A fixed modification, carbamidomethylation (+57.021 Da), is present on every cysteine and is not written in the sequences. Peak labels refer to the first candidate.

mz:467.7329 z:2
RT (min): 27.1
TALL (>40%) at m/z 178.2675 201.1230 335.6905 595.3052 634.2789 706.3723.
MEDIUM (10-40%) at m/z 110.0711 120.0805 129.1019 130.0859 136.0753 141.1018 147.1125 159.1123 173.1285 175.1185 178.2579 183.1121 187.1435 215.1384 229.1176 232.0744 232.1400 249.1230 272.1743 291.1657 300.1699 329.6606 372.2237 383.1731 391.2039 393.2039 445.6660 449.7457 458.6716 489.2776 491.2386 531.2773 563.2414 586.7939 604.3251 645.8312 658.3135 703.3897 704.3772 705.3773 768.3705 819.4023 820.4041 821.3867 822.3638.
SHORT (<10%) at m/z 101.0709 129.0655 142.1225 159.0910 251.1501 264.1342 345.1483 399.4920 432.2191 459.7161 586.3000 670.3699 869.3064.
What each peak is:
mz,ion
175.1185,y1 +R
232.1400,y2 +G
491.2386,y4 +MQ
604.3251,y5 +I
703.3897,y6 +V
432.2191,y7++ +C
232.0744,b2 +AC
101.0709,Q immonium
Peptide call: ACVIMQGR, highly likely, 90%
PTMs: only the fixed ones
Molecular formula: C37H67N13O11S2
Monoisotopic mass: 933.4524 Da
Error: -1.3 ppm
Intensity explained: 10%
Backbone bonds with an ion: 6 of 7
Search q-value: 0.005
Protein: Purine nucleoside phosphorylase (PNP, A0A096NNL8)
Protein positions: 77-84
Residues the ladder does not order: M5-Q6

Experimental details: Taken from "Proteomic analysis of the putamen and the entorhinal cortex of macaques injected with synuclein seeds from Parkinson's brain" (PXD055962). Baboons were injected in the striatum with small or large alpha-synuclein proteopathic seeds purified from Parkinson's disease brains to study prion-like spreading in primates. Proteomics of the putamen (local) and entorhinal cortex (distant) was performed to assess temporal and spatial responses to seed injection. Putamen and entorhinal cortex patches lysed in RIPA; 5 µg protein short SDS-PAGE, in-gel trypsin digestion, peptide extraction; label-free LC-MS/MS on Orbitrap Fusion Lumos. Sample conditions: organism: Papio (baboon). Enzyme: trypsin. MS/MS on Orbitrap Fusion Lumos, fragmentation by HCD.